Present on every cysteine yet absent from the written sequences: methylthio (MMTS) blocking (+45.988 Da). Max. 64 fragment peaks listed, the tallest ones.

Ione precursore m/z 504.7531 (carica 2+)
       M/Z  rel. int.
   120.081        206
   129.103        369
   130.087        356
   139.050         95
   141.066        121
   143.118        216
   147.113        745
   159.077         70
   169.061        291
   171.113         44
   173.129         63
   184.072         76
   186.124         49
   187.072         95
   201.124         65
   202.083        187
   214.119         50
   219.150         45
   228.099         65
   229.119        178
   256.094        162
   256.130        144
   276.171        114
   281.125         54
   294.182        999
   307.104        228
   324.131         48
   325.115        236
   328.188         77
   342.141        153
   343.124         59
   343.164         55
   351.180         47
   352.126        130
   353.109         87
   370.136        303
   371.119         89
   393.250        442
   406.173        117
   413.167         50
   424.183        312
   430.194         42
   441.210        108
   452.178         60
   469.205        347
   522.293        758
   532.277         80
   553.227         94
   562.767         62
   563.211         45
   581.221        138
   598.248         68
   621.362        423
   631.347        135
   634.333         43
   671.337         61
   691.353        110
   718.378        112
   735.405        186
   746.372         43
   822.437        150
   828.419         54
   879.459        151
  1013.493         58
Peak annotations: y1 +K (147.113); y2 +F (294.182); y3 +V (393.250); y4 +E (522.293); y5 +V (621.362); y6 +N (735.405); y7 +S (822.437); y8 +G (879.459); b2 +EG (187.072); y1-H2O (129.103); y1-NH3 (130.087); y2-H2O (276.171); y6-NH3 (718.378); b2-H2O (169.061); b3-H2O (256.094); b4-H2O (370.136); b4-NH3 (371.119); b5-H2O (469.205); b6-H2O (598.248); a2 (159.077); int. SN-H2O (184.072); int. NV-CO (186.124); int. VE-CO (201.124); int. SN (202.083); int. NV (214.119); int. VE (229.119); int. VEV (328.188); int. NVE (343.164); int. SNVE (430.194); Imm-F (120.081)
Proposed peptides:
* EGSNVEVFK [99%]
PTMs: none | Chemical formula: C44H69N11O16 | Calculated mass: 1007.4924 Da | Measured neutral mass: 1007.492 Da | Order taken from the database: none

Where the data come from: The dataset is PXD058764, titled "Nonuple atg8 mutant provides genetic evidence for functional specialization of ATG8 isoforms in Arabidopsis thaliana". Sample from Arabidopsis thaliana. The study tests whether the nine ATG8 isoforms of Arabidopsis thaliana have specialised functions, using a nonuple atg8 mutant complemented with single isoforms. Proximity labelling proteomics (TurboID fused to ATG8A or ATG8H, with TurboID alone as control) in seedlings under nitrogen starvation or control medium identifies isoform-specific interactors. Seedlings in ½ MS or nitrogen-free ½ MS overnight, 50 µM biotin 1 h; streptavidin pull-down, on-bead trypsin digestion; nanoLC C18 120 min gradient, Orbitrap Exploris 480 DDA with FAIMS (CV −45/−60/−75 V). Experimental condition: strain: Col-0; material: seedlings, 7-day-old; extract: streptavidin pull-down of biotinylated proteins, on-bead trypsin digest. Enzyme used for proteolysis: trypsin. Note that the data were acquired on Orbitrap Exploris 480 with HCD fragmentation.